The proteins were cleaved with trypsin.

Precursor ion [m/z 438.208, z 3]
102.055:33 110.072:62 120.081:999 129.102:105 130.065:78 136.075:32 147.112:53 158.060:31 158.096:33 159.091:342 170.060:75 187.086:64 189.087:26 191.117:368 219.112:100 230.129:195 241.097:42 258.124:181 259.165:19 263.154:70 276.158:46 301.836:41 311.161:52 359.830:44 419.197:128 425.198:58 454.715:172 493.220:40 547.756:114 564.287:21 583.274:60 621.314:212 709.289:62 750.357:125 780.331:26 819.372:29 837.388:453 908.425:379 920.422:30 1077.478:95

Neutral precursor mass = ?
1311.602 Da [(m/z − 1.00728) × 3].

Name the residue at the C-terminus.
Lysine, i.e. K.

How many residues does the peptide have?
A total of 11 residues.

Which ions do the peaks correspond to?
m/z 147.112: y1
m/z 564.287: y4
m/z 621.314: y5
m/z 311.161: y5^2
m/z 750.357: y6
m/z 837.388: y7
m/z 419.197: y7^2
m/z 908.425: y8
m/z 454.715: y8^2
m/z 547.756: y9^2
m/z 583.274: y10^2
m/z 219.112: b2
m/z 129.102: y1-H2O
m/z 819.372: y7-H2O
m/z 1077.478: y9-NH3
m/z 191.117: a2
m/z 230.129: int. AW-CO
m/z 258.124: int. AW
m/z 102.055: imm. E
m/z 120.081: imm. F
m/z 159.091: imm. W

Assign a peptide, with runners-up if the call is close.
{"FAWASEGC(cam)TRK": "very high"}

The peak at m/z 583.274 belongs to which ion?
m/z 583.274 is identified as y10^2, representing the last 10 residues (AWASEGCTRK), charge 2+.

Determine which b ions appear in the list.
b2.